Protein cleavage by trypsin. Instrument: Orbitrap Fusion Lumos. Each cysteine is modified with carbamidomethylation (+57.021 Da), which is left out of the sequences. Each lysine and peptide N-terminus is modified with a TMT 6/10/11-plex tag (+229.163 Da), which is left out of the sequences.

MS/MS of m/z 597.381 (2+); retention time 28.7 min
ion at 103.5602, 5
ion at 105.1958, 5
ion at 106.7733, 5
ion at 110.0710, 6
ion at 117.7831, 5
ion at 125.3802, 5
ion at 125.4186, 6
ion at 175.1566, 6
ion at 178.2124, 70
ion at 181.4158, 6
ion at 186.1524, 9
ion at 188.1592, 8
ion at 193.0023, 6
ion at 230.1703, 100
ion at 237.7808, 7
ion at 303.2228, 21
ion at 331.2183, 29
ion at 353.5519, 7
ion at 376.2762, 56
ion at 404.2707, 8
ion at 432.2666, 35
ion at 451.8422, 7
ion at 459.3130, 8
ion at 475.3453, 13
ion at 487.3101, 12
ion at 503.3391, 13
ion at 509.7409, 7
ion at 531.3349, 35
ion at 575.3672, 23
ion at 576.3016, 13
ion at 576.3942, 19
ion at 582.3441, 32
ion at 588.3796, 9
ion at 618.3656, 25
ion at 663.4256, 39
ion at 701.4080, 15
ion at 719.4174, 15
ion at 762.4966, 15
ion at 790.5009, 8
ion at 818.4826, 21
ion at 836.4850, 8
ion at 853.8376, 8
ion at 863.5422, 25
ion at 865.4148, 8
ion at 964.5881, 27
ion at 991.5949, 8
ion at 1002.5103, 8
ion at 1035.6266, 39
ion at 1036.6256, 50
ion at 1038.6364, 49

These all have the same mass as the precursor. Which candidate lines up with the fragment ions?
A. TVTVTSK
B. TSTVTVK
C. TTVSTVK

C, peptide TTVSTVK. Matches among the b and y ions: 7 for A, 9 for B and 12 for C.

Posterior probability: 0.99
Annotated peaks: 376.2762 -> y1 | 475.3453 -> y2 | 576.3942 -> y3 | 663.4256 -> y4 | 762.4966 -> y5 | 863.5422 -> y6 | 331.2183 -> b1 | 432.2666 -> b2 | 531.3349 -> b3 | 618.3656 -> b4 | 719.4174 -> b5 | 818.4826 -> b6 | 701.4080 -> b5-H2O | 303.2228 -> a1 | 404.2707 -> a2 | 503.3391 -> a3 | 588.3796 -> precursor-H2O++ | 230.1703 -> whole tag